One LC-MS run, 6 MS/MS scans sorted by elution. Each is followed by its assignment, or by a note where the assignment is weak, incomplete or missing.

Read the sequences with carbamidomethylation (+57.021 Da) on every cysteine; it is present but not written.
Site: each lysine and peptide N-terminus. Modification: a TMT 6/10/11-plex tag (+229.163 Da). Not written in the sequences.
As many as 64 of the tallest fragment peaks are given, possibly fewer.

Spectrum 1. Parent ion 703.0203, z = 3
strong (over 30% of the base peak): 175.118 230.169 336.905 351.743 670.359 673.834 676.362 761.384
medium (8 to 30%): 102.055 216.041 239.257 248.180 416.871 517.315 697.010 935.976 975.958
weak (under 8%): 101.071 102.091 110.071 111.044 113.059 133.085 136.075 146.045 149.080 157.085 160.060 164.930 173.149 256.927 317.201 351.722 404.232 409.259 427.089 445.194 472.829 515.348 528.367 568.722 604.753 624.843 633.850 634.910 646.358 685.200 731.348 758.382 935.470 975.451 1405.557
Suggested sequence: SSLEDTY(ph)GAGDGLKR [95%]; SSLEDT(ph)YGAGDGLKR [5%]
The peaks do not settle the modification site.
Ions assigned for the leading candidate: 351.743 = y4^2, 761.384 = b5, 175.118 = y1, 230.169 = cleaved tag, 670.359 = precursor-98^3, 673.834 = y10^2, 102.055 = immonium E, 216.041 = immonium Y(ph), 697.010 = precursor-18^3, 517.315 = b3, 317.201 = b1, 404.232 = b2, 646.358 = b4, 528.367 = internal-GLK, 1405.557 = b11, 515.348 = y2-17, 409.259 = y5^2, 731.348 = y11^2, 445.194 = internal-SLED, 136.075 = immonium Y

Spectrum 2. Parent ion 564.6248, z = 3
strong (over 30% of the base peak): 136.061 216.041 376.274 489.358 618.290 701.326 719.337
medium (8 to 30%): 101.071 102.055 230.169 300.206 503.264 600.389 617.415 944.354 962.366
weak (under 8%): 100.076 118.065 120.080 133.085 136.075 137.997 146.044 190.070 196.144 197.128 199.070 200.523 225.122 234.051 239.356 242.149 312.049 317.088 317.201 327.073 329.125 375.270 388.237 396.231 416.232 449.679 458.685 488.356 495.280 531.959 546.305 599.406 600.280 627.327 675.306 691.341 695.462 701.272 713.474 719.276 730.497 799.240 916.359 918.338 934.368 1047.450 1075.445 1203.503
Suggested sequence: SADDTY(ph)LQLK [99%]
Ions assigned: 216.041 = immonium Y(ph), 489.358 = y2, 376.274 = y1, 701.326 = b5-18, 618.290 = b4, 719.337 = b5, 962.366 = b6, 600.389 = y3-17, 617.415 = y3, 230.169 = cleaved tag, 503.264 = b3, 944.354 = b6-18, 101.071 = immonium Q, 730.497 = y4, 388.237 = b2, 934.368 = a6, 242.149 = internal-LQ, 317.201 = b1, 1047.450 = a7, 691.341 = a5, 713.474 = y4-17, 1075.445 = b7, 136.075 = immonium Y, 1203.503 = b8, 599.406 = y3-18, 600.280 = b4-18

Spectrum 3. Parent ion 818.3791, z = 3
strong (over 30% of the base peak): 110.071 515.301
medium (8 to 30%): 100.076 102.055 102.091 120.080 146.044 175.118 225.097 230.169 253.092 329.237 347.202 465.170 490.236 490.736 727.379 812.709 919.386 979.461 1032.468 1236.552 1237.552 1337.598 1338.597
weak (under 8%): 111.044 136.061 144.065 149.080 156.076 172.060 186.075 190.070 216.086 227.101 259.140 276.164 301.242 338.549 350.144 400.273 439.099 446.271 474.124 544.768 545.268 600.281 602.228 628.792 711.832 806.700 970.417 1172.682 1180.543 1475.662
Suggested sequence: VADPDHDHTGFLTEY(ph)VATR [99%]
Ions assigned: 515.301 = b3, 110.071 = immonium H, 727.379 = b5, 102.055 = immonium E, 230.169 = cleaved tag, 253.092 = internal-DH, 175.118 = y1, 120.080 = immonium F, 1237.552 = y10+i, 919.386 = y7, 1236.552 = y10, 1338.597 = y11+i, 465.170 = internal-DPDH, 329.237 = b1, 979.461 = b7, 347.202 = y3, 1032.468 = y8, 1337.598 = y11, 490.736 = b7^2+i, 812.709 = precursor-17^3, 225.097 = internal-DH-28, 490.236 = b7^2, 301.242 = a1, 628.792 = b10-18^2, 400.273 = b2, 276.164 = y2, 602.228 = internal-PDHDH, 446.271 = y4, 600.281 = b9-18^2, 350.144 = internal-PDH, 259.140 = y2-17, 474.124 = internal-TEY(ph)

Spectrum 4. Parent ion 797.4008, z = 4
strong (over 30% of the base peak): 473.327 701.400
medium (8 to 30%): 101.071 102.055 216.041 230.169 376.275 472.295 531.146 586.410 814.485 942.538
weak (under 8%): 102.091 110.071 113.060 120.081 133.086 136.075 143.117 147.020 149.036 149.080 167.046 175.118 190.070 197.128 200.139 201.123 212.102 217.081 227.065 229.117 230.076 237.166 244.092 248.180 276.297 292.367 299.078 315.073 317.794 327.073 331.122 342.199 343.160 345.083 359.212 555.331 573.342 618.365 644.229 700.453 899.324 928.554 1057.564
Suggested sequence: none found

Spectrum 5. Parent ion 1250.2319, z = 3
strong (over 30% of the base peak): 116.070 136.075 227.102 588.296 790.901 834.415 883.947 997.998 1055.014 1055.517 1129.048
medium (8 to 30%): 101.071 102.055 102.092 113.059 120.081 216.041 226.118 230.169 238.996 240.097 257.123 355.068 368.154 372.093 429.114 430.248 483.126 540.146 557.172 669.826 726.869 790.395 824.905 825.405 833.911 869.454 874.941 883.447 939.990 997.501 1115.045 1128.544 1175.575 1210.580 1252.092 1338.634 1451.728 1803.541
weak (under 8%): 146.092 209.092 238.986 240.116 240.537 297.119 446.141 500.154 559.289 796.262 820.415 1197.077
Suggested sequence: AEERPTFDYLQSVLDDFYTATEGQY(ph)QQQP [45%]; AEERPTFDYLQSVLDDFY(ph)TATEGQYQQQP [45%]
The peaks do not settle the modification site.
Ions assigned for the leading candidate: 588.296 = b8^2, 227.102 = y2-17, 1055.014 = b16^2, 136.075 = immonium Y, 116.070 = y1, 101.071 = immonium Q, 833.911 = b12^2, 825.405 = b12-17^2, 557.172 = internal-GQY(ph)Q, 669.826 = b9^2, 226.118 = y2-18, 216.041 = immonium Y(ph), 1252.092 = b19-17^2, 824.905 = b12-18^2, 1175.575 = b8, 429.114 = internal-GQY(ph), 102.055 = immonium E, 790.395 = b11^2, 874.941 = b13-17^2, 430.248 = b2, 883.447 = b13^2, 230.169 = cleaved tag, 997.501 = b15^2, 1128.544 = b17^2, 1451.728 = b10, 939.990 = b14^2, 1338.634 = b9, 120.081 = immonium F, 500.154 = internal-QY(ph)Q, 559.289 = b3

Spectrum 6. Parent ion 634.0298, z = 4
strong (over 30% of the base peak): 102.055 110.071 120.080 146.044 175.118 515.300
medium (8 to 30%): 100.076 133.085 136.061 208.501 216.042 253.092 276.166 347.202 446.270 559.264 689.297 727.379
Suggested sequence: VADPDHDHTGFLT(ph)EY(ph)VATR [45%]; VADPDHDHT(ph)GFLTEY(ph)VATR [40%]
The peaks do not settle the modification site.
Ions assigned for the leading candidate: 515.300 = b3, 102.055 = immonium E, 110.071 = immonium H, 175.118 = y1, 120.080 = immonium F, 446.270 = y4, 347.202 = y3, 689.297 = y5, 727.379 = b5, 216.042 = immonium Y(ph), 253.092 = internal-DH, 276.166 = y2

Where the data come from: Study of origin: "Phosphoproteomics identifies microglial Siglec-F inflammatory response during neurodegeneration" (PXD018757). The sample material stems from Mus musculus. Sample conditions: method: TMT labelled, phosphopeptide enrichment, LC-MS/MS; extract: phosphotyrosine enrichment. Peptides were produced with trypsin as the protease. The fragmentation method was HCD.